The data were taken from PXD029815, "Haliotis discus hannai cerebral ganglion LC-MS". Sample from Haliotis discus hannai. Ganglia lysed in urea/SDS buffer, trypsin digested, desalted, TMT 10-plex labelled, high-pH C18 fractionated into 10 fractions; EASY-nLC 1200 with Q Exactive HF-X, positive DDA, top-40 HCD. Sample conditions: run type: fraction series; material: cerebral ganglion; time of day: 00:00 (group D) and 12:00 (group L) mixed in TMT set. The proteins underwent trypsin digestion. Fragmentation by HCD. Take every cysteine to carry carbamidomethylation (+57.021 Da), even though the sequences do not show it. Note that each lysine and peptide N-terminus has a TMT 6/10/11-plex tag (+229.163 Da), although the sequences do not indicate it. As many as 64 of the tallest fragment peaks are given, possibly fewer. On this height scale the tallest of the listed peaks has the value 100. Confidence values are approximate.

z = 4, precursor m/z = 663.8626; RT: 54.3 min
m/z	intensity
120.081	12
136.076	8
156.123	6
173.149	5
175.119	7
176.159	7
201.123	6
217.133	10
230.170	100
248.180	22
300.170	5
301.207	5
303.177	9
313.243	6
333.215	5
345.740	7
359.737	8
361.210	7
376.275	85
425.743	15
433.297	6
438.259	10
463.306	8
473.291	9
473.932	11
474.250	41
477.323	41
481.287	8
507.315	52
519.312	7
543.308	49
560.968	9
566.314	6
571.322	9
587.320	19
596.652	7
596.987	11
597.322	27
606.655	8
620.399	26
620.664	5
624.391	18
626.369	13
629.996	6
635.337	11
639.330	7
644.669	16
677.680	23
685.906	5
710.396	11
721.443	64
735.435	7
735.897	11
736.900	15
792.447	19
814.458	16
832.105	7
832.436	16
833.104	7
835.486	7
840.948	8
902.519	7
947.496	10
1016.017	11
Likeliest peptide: AMRPFN[+0.9840]KDFNHNPFTK (prob. 0.98)
Chemical formula: C113[13C]12H189N28[15N]3O30S
Precursor error: -1.4 ppm
Explained intensity: 48%
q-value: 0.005
Source protein: Hemocyanin type 1 (A0A7R6RYX0)
Residues: 2344-2359
Precursor neutral mass: 2651.421 Da
What each peak is: 120.08 is immonium F; 230.17 is whole tag; 301.21 is b1; 376.28 is y1; 473.93 is b8 3+; 474.25 is b6 2+; 477.32 is y2; 560.97 is b10 3+; 571.32 is b3-NH3; 606.66 is b11 3+; 624.39 is y3; 644.67 is b12 3+; 710.40 is b8 2+; 721.44 is y4; 814.46 is b5-H2O; 832.44 is b10-NH3 2+; 835.49 is y5; 840.95 is b10 2+; 947.50 is b6